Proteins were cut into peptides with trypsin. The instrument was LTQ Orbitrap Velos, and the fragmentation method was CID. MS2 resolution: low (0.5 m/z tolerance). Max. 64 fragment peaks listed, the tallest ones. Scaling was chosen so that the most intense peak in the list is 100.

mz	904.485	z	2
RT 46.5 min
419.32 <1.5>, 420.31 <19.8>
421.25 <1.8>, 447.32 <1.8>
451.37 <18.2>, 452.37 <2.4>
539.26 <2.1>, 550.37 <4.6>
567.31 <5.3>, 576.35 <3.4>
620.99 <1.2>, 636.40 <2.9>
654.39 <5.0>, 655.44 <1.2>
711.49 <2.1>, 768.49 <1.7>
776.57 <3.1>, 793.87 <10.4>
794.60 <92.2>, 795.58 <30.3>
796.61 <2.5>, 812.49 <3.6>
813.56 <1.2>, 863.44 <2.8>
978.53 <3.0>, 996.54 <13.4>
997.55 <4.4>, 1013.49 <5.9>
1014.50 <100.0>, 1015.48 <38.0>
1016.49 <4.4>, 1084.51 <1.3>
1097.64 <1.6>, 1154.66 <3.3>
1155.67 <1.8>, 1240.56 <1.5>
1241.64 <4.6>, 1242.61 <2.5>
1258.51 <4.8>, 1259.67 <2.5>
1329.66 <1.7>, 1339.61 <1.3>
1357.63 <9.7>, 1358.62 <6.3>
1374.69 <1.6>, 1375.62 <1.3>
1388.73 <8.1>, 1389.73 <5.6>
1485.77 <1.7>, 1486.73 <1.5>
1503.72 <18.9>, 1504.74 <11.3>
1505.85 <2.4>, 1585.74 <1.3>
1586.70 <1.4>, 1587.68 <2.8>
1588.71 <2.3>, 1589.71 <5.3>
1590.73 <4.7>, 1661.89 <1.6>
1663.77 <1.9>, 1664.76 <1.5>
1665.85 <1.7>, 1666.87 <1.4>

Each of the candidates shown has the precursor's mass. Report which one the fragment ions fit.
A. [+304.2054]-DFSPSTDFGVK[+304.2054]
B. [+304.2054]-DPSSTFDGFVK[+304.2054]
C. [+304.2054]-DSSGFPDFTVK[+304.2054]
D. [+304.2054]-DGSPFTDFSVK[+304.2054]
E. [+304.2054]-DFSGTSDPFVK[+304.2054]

[+304.2054]-DFSGTSDPFVK[+304.2054], listed as E. b and y ions matched in the spectrum: 11 for A, 7 for B, 6 for C, 6 for D and 17 for E.

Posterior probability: 99%
Peak identities: 420.31 [b(1)+], 421.25 [b(1)+ 13C], 451.37 [y(1)+], 452.37 [y(1)+ 13C], 539.26 [a(2)+], 550.37 [y(2)+], 567.31 [b(2)+], 636.40 [b(3)-H2O+], 654.39 [b(3)+], 655.44 [b(3)+ 13C], 711.49 [b(4)+], 776.57 [y(4)-H2O+], 794.60 [y(4)+], 795.58 [y(4)+ 13C], 812.49 [b(5)+], 813.56 [b(5)+ 13C], 978.53 [y(6)-H2O+], 996.54 [y(6)+], 997.55 [y(6)+ 13C], 1014.50 [b(7)+], 1015.48 [b(7)+ 13C], 1154.66 [y(8)+], 1155.67 [y(8)+ 13C], 1240.56 [b(9)-H2O+], 1241.64 [y(9)+], 1242.61 [y(9)+ 13C], 1258.51 [b(9)+], 1259.67 [b(9)+ 13C], 1339.61 [b(10)-H2O+], 1357.63 [b(10)+], 1358.62 [b(10)+ 13C], 1388.73 [y(10)+], 1389.73 [y(10)+ 13C]